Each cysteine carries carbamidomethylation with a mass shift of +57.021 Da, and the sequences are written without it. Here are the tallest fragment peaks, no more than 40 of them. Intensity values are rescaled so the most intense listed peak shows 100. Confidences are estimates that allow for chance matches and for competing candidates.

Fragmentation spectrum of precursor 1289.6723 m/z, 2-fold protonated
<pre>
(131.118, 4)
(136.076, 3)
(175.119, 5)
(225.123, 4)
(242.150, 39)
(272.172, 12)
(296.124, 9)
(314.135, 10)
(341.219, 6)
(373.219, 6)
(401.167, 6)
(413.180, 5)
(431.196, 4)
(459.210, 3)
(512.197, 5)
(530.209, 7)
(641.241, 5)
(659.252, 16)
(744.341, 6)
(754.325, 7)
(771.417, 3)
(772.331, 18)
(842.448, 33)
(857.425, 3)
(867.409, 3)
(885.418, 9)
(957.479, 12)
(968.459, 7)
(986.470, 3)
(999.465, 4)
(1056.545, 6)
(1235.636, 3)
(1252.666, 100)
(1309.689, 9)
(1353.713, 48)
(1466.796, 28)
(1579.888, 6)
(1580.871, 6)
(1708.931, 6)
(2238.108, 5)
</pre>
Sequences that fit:
* IQVPSESEELLTPVVDAGNNITPR [99%]
Mods: none; Theoretical neutral mass: 2577.3286 Da; Precursor neutral mass: 2577.330 Da; Residues the ladder does not order: I1-Q2, P4-E8, P13-V14, G18-I21
Fragment annotation: y_1 (175.119), b_2-NH3 (225.123), b_2 (242.150), y_2 (272.172), int(PSE-H2O) (296.124), int(PSE) (314.135), b_3 (341.219), y_3 (373.219), int(PSES) (401.167), int(SEEL) (459.210), int(PSESE) (530.209), int(PSESEE) (659.252), y_7 (771.417), y_8 (842.448), y_9 (957.479), b_9 (999.465), y_10 (1056.545), y_12-NH3 (1235.636), y_12 (1252.666), y_13 (1353.713), y_14 (1466.796), y_15 (1579.888), y_16 (1708.931)

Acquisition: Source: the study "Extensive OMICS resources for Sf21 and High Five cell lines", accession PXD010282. Species in the dataset: Spodoptera frugiperda and Trichoplusia ni. Digested with trypsin. Where isotope peaks gave a fragment's charge, it was converted to its singly charged m/z.